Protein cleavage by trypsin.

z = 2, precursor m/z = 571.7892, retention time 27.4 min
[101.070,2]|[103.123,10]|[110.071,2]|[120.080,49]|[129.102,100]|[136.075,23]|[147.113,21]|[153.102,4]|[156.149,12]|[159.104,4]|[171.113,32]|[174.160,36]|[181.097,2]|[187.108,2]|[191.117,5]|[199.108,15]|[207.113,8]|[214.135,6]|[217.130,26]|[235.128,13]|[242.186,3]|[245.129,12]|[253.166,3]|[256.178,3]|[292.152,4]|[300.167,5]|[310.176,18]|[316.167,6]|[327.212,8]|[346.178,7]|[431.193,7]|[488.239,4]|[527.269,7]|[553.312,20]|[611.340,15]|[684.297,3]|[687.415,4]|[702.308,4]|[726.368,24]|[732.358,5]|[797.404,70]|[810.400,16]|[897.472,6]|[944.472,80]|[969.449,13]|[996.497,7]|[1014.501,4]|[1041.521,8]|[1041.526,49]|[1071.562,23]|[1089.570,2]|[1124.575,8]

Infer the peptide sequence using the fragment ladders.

The precursor has m/z 571.7892 and charge 2+, which gives a neutral mass of 1141.564 Da.

Reading from the C-terminal end, the y series starts at water plus a proton (19.018):
y1 147.113: +128.095 = K
y2 310.176: +163.063 = Y
y? 611.340: +301.164 = a stretch that the mass alone does not identify
y? 726.368: +115.028 = D
y? 797.404: +71.036 = A
y? 944.472: +147.068 = F
y? 1041.526: +97.054 = P
How far from the last y ion to MH+? 101.05 = T

b ions, from the N-terminus, starting at a proton (1.007):
b2 199.108: +198.101 = perhaps P + T (order unknown)
b3 346.178: +147.070 = F

Sequence with mass gaps: TPFAD<301.164>YK.

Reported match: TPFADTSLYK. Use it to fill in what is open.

The gap of 301.164 is TSL, calculated 301.164.
Total: 1141.566 Da calculated, 1141.564 Da from the precursor.

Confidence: very high, 99%
Explained peaks: 147.113: y1 | 310.176: y2 | 611.340: y5 | 726.368: y6 | 797.404: y7 | 944.472: y8 | 1041.526: y9 | 199.108: b2 | 346.178: b3 | 129.102: y1-18 | 181.097: b2-18 | 702.308: b7-18 | 171.113: a2 | 245.129: internal PF | 316.167: internal PFA | 431.193: internal PFAD | 120.080: Imm-F | 136.075: Imm-Y